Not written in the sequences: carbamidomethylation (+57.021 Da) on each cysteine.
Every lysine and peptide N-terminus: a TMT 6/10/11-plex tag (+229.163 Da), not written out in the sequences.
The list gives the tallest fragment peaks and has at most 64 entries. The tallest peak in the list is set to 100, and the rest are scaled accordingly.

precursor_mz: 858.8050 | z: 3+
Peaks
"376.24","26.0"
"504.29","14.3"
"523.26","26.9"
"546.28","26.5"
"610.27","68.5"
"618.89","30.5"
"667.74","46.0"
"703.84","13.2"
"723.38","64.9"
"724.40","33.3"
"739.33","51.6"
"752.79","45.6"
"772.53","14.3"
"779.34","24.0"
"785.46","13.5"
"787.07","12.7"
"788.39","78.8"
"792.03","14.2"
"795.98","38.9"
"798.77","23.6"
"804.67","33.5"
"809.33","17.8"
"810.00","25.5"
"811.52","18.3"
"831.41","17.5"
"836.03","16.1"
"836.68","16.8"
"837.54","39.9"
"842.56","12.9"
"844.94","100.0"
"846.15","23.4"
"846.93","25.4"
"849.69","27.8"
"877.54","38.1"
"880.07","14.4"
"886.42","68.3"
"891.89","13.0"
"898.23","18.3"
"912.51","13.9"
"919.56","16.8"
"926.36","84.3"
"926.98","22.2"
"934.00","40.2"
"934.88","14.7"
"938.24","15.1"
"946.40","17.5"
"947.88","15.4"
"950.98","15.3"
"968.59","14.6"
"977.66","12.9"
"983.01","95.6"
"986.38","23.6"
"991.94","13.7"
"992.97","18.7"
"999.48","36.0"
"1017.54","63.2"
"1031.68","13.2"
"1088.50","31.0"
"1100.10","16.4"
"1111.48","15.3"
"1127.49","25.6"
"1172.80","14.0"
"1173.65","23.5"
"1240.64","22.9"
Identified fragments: 376.24 = y1, 523.26 = y2, 610.27 = y3, 723.38 = y4, 886.42 = y5, 999.48 = y6, 1127.49 = y8, 1240.64 = y9, 667.74 = b9++, 752.79 = b11++, 788.39 = b12++, 844.94 = b13++, 926.36 = b14++, 983.01 = b15++, 1100.10 = b17++, 1088.50 = b7-H2O, 618.89 = b9-H3PO4++, 703.84 = b11-H3PO4++, 739.33 = b12-H3PO4++, 795.98 = b13-H3PO4++, 836.03 = b13-H2O++, 877.54 = b14-H3PO4++, 934.00 = b15-H3PO4++, 977.66 = b16-H3PO4++, 1017.54 = b16-H2O++, 779.34 = b12-H2O++ or b5-NH3
Peptide call: SIRLPET[Phospho]IDLGALYLSM[Oxidation]K (leaning, 65%); S[Phospho]IRLPETIDLGALYLSM[Oxidation]K (doubtful, 35%)
The doubt is over which residue is modified.
Neutral mass: 2573.393 Da

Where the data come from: The sample was obtained from Homo sapiens. The sample: material: liver biopsy; clinical group: chronic hepatitis C virus infection; treatment: before and after direct-acting antiviral therapy mixed in TMT plex. Source instrument: Orbitrap Fusion. Fragments were measured at unit resolution, so match them within 0.5 m/z.